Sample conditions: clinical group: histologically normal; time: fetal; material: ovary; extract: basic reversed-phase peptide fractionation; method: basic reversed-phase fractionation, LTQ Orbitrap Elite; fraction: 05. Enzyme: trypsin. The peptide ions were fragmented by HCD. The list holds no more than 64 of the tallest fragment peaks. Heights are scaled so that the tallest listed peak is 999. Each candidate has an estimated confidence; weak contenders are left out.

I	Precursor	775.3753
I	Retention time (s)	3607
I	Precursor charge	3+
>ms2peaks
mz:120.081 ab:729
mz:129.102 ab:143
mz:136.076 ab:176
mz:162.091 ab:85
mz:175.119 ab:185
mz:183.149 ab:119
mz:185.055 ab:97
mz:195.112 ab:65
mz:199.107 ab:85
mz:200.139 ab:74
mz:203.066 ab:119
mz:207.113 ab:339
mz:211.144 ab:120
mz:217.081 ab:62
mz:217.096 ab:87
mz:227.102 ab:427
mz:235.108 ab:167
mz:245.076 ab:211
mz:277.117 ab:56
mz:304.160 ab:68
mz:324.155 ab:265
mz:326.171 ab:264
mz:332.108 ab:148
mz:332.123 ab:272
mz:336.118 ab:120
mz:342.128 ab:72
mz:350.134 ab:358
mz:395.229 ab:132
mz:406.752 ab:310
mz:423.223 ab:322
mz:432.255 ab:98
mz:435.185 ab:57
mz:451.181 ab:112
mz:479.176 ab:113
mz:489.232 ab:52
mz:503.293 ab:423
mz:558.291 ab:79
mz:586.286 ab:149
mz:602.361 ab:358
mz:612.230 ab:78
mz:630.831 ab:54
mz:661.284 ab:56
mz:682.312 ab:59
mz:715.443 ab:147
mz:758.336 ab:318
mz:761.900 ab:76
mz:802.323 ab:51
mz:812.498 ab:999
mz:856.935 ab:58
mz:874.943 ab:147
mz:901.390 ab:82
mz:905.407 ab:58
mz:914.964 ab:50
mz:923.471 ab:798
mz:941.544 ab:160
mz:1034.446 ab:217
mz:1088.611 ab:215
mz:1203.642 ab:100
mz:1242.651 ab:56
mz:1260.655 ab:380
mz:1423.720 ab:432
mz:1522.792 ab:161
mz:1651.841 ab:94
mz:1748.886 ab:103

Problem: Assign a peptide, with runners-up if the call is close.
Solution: FSDEPPEVYGDFEPLVAKER (0.99)

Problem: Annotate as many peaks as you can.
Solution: 120.081 imm. F | 136.076 imm. Y | 175.119 y_1 | 183.149 int(PL-28) | 185.055 int(SD-18) | 195.112 int(PP) | 199.107 int(EP-28) | 200.139 int(AK) | 203.066 int(SD) | 207.113 a_2 | 211.144 int(PL) | 217.081 int(DE-28) | 217.096 b_2-18 | 227.102 int(EP) | 235.108 b_2 | 245.076 int(DE) | 277.117 int(FE) | 304.160 y_2 | 324.155 int(EPP) | 326.171 int(PEV) | 332.108 int(SDE) | 332.123 b_3-18 | 336.118 int(YGD) | 342.128 int(DEP) | 350.134 b_3 | 406.752 y_7^2+ | 423.223 int(PPEV) | 432.255 y_3 | 435.185 int(VYGD) | 451.181 a_4 | 479.176 b_4 | 489.232 int(PEVY) | 503.293 y_4 | 586.286 int(PPEVY) | 602.361 y_5 | 630.831 y_11^2+ | 661.284 int(PEVYGD) | 715.443 y_6 | 761.900 y_13^2+ | 802.323 b_7 | 812.498 y_7 | 874.943 y_15^2+ | 901.390 b_8 | 914.964 y_16-17^2+ | 923.471 y_16^2+ | 941.544 y_8 | 1088.611 y_9 | 1203.642 y_10 | 1242.651 y_11-18 | 1260.655 y_11 | 1423.720 y_12 | 1522.792 y_13 | 1651.841 y_14 | 1748.886 y_15

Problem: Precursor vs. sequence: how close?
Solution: The m/z calculates to 775.3742, so the error is +1.4 ppm.

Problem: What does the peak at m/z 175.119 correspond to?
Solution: The peak at m/z 175.119 is y_1: the last residue (R), charge 1+.